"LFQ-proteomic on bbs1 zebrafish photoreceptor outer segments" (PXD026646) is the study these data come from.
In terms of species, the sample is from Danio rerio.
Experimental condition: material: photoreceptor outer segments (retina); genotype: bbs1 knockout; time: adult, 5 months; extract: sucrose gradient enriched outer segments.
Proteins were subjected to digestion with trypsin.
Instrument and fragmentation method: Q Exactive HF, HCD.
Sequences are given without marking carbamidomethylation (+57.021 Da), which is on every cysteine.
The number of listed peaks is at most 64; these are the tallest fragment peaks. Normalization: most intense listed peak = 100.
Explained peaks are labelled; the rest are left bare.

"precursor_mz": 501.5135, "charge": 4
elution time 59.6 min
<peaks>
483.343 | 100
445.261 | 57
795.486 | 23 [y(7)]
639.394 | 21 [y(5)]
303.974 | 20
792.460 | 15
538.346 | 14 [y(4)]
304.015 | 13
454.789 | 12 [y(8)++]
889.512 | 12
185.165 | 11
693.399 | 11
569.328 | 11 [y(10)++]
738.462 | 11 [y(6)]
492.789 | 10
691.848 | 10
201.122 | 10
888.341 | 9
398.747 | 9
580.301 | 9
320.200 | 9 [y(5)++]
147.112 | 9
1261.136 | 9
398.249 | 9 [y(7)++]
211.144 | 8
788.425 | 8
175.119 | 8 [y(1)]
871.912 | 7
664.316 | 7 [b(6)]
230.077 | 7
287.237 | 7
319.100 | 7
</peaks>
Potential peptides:
1. AGSRYETTDNLGVTHLLR (90%)
Modified residues: none | Precursor error: +0.8 ppm | Bond coverage: 8 of 17 | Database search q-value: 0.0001 | Organism: Danio rerio | Precursor neutral mass: 2002.025 Da | Residues the ladder does not order: A1-E6, D9-N10, H15-L17